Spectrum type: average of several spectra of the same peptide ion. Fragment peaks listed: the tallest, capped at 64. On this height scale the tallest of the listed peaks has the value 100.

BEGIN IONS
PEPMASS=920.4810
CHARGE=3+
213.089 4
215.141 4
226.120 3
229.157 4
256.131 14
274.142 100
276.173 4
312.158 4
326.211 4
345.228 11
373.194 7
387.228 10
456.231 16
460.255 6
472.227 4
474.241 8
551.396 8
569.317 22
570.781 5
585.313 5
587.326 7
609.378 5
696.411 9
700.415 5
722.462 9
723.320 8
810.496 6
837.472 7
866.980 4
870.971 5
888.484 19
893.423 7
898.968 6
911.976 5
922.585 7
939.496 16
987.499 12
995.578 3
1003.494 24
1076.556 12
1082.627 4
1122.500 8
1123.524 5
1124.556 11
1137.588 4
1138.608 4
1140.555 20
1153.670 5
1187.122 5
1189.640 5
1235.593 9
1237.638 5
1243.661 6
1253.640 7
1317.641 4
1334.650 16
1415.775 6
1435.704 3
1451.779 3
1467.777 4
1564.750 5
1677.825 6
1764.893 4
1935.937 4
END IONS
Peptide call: FKNMSDGINDLVTELSGNKPLVIPAS
Estimated probability: 99%
Other contenders: none
Mods: none; Calculated monoisotopic mass: 2758.4211 Da; Cleavages seen: 14 of 25; From protein: D-alanyl-D-alanine-carboxypeptidase/endopeptidase AmpH (ampH, P0AD70); Protein positions: 360-385; Species: Escherichia coli
Fragment matches: 256.131 is y3-H2O, 274.142 is y3, 276.173 is b2, 373.194 is b3-NH3, 387.228 is y4, 723.320 is b6, 893.423 is b8, 1082.627 is y11, 1122.500 is b10, 1137.588 is b21²⁺, 1187.122 is b22²⁺, 1235.593 is b11, 1243.661 is b23²⁺, 1317.641 is b12-NH3, 1334.650 is b12, 1435.704 is b13, 1564.750 is b14, 1677.825 is b15, 1764.893 is b16, 1935.937 is b18

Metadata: Source organism: Escherichia coli. Tandem mass spectra were obtained by HCD.